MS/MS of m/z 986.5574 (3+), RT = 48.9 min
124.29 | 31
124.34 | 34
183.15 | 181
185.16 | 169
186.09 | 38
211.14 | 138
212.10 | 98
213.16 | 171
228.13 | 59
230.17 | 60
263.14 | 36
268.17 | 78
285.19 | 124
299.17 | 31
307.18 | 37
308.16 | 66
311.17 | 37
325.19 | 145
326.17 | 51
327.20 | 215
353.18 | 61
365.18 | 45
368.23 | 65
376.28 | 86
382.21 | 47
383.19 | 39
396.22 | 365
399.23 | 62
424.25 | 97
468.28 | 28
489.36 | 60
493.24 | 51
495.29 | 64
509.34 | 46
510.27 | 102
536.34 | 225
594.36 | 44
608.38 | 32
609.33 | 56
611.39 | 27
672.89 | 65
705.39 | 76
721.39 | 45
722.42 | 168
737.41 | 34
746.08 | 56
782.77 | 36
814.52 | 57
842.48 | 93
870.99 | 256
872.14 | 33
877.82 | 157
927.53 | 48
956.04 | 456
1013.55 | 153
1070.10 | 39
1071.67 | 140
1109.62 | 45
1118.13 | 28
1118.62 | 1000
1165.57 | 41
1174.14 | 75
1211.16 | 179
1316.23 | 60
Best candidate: VINPLGQPIDGLGPIEASDTRPVELK[TMT6plex] (99%)
Formula: C129[13C]4H222N33[15N]O41; Theoretical neutral mass: 2956.6436 Da; Error: +2.3 ppm; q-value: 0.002; Protein: ATP synthase subunit alpha (atpA, A0A6P1ZNI9); Location: 107-132
Assignments:
1118.62,y19(2+)
956.04,y16(2+)
396.22,int(PLGQ)
870.99,y14(2+)
536.34,y7(2+)
327.20,b3
183.15,int(PL-CO)
1211.16,y21(2+)
213.16,b2
185.16,a2
722.42,b7
877.82,y23(3+)
1013.55,y17(2+)
325.19,int(INP)
1071.67,y7
211.14,int(PL)
212.10,int(NP)
424.25,b4
842.48,y13(2+)
376.28,y1
268.17,int(PLG)
705.39,b7-NH3
1174.14,y20-NH3(2+)
672.89,y10(2+)
1316.23,y23(2+)
489.36,y2
230.17,whole tag
228.13,int(IN)
814.52,y5
326.17,int(PID)
927.53,y15(2+)
382.21,int(NPLG)
1109.62,y19-H2O(2+)
594.36,b6
1070.10,y18(2+)
383.19,int(PIDG)
186.09,int(GQ)
737.41,y11(2+)
299.17,int(LGQ)

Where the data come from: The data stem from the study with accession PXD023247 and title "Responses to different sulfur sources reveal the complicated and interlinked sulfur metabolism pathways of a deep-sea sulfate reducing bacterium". The sample originates from Oceanidesulfovibrio marinus. Conditions of this sample: run type: fraction series; strain: CS1; material: cells. Proteolysis: trypsin. Peptides were fragmented with HCD and the spectra were recorded on Q Exactive Plus.